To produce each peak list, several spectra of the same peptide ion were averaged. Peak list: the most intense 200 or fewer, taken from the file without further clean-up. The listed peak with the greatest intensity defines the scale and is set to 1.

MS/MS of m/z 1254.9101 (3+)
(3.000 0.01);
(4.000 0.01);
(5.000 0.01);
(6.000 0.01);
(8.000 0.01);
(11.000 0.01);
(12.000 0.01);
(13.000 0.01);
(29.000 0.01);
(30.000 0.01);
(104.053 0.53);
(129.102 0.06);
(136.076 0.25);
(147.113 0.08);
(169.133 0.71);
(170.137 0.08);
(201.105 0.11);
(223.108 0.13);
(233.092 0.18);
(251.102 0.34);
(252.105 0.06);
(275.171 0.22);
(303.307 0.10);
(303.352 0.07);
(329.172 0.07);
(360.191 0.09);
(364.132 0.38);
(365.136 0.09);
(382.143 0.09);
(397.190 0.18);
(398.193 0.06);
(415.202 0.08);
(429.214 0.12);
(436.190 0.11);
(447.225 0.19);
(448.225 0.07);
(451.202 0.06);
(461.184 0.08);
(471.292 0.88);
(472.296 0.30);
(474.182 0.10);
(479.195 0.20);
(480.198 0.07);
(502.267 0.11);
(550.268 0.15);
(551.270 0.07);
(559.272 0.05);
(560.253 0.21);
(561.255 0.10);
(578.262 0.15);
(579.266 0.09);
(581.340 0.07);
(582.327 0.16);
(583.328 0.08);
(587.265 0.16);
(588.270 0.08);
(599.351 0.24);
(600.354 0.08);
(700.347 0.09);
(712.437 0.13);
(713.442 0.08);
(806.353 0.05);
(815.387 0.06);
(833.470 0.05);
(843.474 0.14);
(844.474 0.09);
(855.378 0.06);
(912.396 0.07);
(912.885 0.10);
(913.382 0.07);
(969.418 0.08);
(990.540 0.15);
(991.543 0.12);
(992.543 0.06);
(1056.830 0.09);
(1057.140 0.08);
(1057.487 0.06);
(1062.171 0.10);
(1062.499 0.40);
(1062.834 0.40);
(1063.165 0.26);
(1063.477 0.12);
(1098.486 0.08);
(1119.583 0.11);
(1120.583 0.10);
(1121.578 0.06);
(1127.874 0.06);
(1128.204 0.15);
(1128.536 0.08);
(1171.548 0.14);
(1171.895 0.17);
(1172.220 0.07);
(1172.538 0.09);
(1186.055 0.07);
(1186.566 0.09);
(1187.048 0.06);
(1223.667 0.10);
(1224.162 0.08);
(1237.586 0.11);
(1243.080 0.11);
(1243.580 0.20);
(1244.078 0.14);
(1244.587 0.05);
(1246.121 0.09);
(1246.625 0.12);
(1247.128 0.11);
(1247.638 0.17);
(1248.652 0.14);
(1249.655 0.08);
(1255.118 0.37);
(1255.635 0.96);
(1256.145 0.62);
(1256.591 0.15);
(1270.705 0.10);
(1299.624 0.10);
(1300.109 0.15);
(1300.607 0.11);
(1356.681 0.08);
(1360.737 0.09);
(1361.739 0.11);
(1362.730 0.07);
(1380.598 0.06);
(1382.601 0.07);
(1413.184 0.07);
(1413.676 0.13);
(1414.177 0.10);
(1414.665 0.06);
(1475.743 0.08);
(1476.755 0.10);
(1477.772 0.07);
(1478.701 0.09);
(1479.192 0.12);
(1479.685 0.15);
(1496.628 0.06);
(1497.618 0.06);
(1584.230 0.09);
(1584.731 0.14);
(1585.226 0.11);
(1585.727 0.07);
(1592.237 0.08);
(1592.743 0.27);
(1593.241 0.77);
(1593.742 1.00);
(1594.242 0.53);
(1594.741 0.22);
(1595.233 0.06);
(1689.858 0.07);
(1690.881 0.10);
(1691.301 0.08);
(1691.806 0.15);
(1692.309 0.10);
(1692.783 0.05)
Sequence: YSMPVPMMNIIN[+0.9840]GGEHADN[+0.9840]N[+0.9840]VDIQEFMIQPVGAK (likely, 75%); else YSMPVPMMN[+0.9840]IINGGEHADN[+0.9840]N[+0.9840]VDIQEFMIQPVGAK (unlikely, 5%); else YSMPVPMMN[+0.9840]IIN[+0.9840]GGEHADNN[+0.9840]VDIQEFMIQPVGAK (unlikely, 5%)
These differ only in where the modification sits.
Taxon: Escherichia coli
Interpreted peaks, taking the likeliest candidate: 147.113: y1; 275.171: y3; 471.292: y5; 599.351: y6; 712.437: y7; 843.474: y8; 990.540: y9; 1119.583: y10; 1360.737: y12; 1475.743: y13; 1689.858: y15; 1186.055: y22 2+; 1243.580: y23 2+; 1300.109: y24 2+; 1413.676: y26 2+; 1593.241: y29 2+; 1691.301: y31 2+; 1127.874: y31 3+; 1171.548: y32 3+; 251.102: b2; 382.143: b3; 479.195: b4; 578.262: b5; 806.353: b7; 129.102: y1-H2O; 582.327: y6-NH3; 1584.230: y29-H2O 2+; 233.092: b2-H2O; 364.132: b3-H2O; 461.184: b4-H2O; 560.253: b5-H2O; 223.108: a2; 451.202: a4; 550.268: a5; 415.202: int SMPV; 474.182: int PMMN; 587.265: int PMMNI; 700.347: int PMMNII; 104.053: immonium M; 136.076: immonium Y; 252.105: b2 13C; 365.136: b3-H2O 13C; 472.296: y5 13C; 480.198: b4 13C; 551.270: a5 13C; 561.255: b5-H2O 13C; 579.266: b5 13C; 583.328: y6-NH3 13C; 588.270: int PMMNI 13C; 600.354: y6 13C; 713.442: y7 13C; 844.474: y8 13C; 991.543: y9 13C; 992.543: y9 13C2; 1120.583: y10 13C; 1121.578: y10 13C2; 1128.204: y31 3+ 13C; 1128.536: y31 3+ 13C2; 1171.895: y32 3+ 13C; 1172.220: y32 3+ 13C2; 1172.538: y32 3+ 13C3; 1186.566: y22 2+ 13C; 1187.048: y22 2+ 13C2; 1244.078: y23 2+ 13C; 1244.587: y23 2+ 13C2; 1300.607: y24 2+ 13C; 1361.739: y12 13C; 1362.730: y12 13C2; 1414.177: y26 2+ 13C; 1414.665: y26 2+ 13C2; 1476.755: y13 13C; 1477.772: y13 13C2; 1584.731: y29-H2O 2+ 13C; 1585.226: y29-H2O 2+ 13C2; 1585.727: y29-H2O 2+ 13C3; 1593.742: y29 2+ 13C; 1594.242: y29 2+ 13C2; 1594.741: y29 2+ 13C3; 1690.881: y15 13C; 1691.806: y31 2+ 13C; 1692.309: y31 2+ 13C2; 1692.783: y31 2+ 13C3

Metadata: The sample derives from Escherichia coli. Fragmentation technique: HCD.